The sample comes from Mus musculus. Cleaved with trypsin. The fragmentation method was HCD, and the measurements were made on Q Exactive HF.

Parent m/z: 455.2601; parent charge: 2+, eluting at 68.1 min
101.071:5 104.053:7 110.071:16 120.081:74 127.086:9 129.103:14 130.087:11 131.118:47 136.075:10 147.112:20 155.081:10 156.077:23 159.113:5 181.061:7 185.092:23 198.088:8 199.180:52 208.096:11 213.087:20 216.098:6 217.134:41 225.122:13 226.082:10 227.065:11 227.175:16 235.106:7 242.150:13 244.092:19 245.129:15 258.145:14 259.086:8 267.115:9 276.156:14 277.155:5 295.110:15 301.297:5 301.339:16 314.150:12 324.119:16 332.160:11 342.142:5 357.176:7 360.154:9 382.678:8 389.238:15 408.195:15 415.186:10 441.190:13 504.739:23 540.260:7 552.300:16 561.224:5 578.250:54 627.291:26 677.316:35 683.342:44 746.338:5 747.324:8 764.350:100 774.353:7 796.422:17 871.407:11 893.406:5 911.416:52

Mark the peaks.
mz,ion
147.112,y1+ +K
276.156,y2+ +E
389.238,y3+ +L
552.300,y4+ +Y
683.342,y5+ +M
796.422,y6+ +L
227.175,b2+ +LL
129.103,y1-H2O+
130.087,y1-NH3+
258.145,y2-H2O+
199.180,a2+
408.195,int LMY
104.053,imm(M)
136.075,imm(Y)

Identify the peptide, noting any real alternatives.
#1 LLMYLEK, 0.99